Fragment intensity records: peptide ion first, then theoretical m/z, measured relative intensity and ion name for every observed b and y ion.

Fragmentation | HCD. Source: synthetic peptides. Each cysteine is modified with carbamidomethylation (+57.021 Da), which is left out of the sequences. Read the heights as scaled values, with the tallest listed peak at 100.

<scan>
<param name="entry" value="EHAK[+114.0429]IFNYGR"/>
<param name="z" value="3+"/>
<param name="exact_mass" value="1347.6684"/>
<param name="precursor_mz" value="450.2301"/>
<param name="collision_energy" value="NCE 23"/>
<moz>175.119 198.106 232.140 255.127 267.109 290.646 328.661 338.146 347.188 385.203 395.204 420.722 477.743 506.272 509.247 541.791 559.275 580.284 610.320 656.315 693.368 769.399 840.436</moz>
<height>3 2 23 3 15 4 15 4 11 3 62 20 5 6 100 16 2 10 2 62 17 9 5</height>
<label>"y1" "y3^2+" "y2" "y4^2+" "b2" "b4^2+" "y5^2+" "b3" "b5^2+" "y6^2+" "y3" "b6^2+" "b7^2+" "y7^2+" "y4" "y8^2+" "b8^2+" "b4" "y9^2+" "y5" "b5" "y6" "b6"</label>
</scan>

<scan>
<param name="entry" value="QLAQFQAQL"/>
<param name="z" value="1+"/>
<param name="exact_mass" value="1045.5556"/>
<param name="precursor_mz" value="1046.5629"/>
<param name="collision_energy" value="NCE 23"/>
<moz>242.150 260.160 313.187 331.198 441.246 459.256 588.314 606.325 716.373 734.383 787.410 805.420 915.468 918.504</moz>
<height>4 5 10 6 29 27 59 43 74 29 100 33 90 3</height>
<label>"b2" "y2" "b3" "y3" "b4" "y4" "b5" "y5" "b6" "y6" "b7" "y7" "b8" "y8"</label>
</scan>

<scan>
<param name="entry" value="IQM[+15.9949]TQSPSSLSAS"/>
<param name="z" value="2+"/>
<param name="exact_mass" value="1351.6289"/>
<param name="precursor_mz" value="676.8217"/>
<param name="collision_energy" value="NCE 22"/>
<moz>106.050 177.087 242.150 264.119 389.185 618.292 648.320 705.324 735.352 976.440 1089.525 1176.557</moz>
<height>5 21 14 39 17 58 100 62 56 14 32 16</height>
<label>"y1" "y2" "b2" "y3" "b3" "b5" "y7" "b6" "y8" "b9" "b10" "b11"</label>
</scan>

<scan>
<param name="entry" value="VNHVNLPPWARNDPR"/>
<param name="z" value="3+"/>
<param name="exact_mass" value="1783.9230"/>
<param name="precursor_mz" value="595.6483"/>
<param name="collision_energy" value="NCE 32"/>
<moz>175.119 214.119 272.172 351.178 450.246 554.786 564.289 668.349 677.373 717.884 757.387 786.413</moz>
<height>11 3 100 17 5 2 4 4 6 2 9 4</height>
<label>"y1" "b2" "y2" "b3" "b4" "y9^2+" "b5" "y11^2+" "b6" "y12^2+" "b13^2+" "y13^2+"</label>
</scan>

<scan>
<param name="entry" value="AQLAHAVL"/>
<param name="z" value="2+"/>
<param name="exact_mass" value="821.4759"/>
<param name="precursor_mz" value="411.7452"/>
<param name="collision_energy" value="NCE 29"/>
<moz>132.102 200.103 231.170 261.145 296.664 313.187 376.227 439.266 510.303 521.283 592.320 623.388 691.389 751.446</moz>
<height>82 100 12 9 16 20 14 31 27 14 47 100 43 5</height>
<label>"y1" "b2" "y2" "b5^2+" "b6^2+" "b3" "y7^2+" "y4" "y5" "b5" "b6" "y6" "b7" "y7"</label>
</scan>

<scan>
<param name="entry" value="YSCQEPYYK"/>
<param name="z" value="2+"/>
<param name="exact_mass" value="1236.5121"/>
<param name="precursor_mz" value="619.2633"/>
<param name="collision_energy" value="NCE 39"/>
<moz>147.113 251.103 310.176 411.133 473.239 570.292 668.234 699.335 765.287 827.393 987.424 1074.456</moz>
<height>41 11 74 1 21 100 1 8 2 5 8 9</height>
<label>"y1" "b2" "y2" "b3" "y3" "y4" "b5" "y5" "b6" "y6" "y7" "y8"</label>
</scan>

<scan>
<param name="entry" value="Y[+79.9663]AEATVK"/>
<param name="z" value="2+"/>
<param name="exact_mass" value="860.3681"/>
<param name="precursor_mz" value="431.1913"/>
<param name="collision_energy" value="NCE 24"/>
<moz>147.113 246.181 315.074 347.229 418.266 444.117 547.309 618.346</moz>
<height>58 10 45 32 52 16 100 50</height>
<label>"y1" "y2" "b2" "y3" "y4" "b3" "y5" "y6"</label>
</scan>